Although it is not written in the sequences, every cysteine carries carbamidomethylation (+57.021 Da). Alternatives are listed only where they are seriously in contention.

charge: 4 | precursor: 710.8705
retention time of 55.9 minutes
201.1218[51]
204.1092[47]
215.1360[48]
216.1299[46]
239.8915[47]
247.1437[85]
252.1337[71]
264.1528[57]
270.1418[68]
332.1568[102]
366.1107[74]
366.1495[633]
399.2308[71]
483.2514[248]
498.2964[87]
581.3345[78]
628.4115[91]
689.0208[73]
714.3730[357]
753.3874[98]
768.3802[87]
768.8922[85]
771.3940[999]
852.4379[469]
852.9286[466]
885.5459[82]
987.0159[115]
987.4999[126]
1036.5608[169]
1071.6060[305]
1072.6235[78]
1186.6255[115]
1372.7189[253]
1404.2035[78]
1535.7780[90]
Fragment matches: y6 at 628.41, y8 at 885.55, y10 at 1071.61, y11 at 1186.63, y12 at 1372.72, y13 at 1535.78, y13 2+ at 768.38, y15 2+ at 852.44, y18 2+ at 987.02, b3 at 399.23, b4 at 498.30, b6 at 714.37, b7 at 771.39, b9 2+ at 483.25, b5-H2O at 581.33, b7-H2O at 753.39, int. VT at 201.12, int. GPP at 252.13, int. PAT at 270.14, int. PAY at 332.16
Leading candidate: RLEVTDGPPATPAYWDGEKEVLAVAR (almost certain, 99%)
Modifications: none; Chemical formula: C127H198N34O40; Error: +0.9 ppm; Bond coverage: 13 of 25; Protein match: Matrix remodeling-associated protein 8 (MXRA8, Q9BRK3); Neutral mass: 2839.453 Da; Order taken from the database: R1-E3, T5-D6, A10-T11, P12-A13, G17-E18, K19-E20, V21-R26

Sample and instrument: The analysed material came from Homo sapiens. The sample: material: urine; method: MStern blot, Q Exactive, 75 min gradient, DDA. The technique used to fragment the peptides was HCD.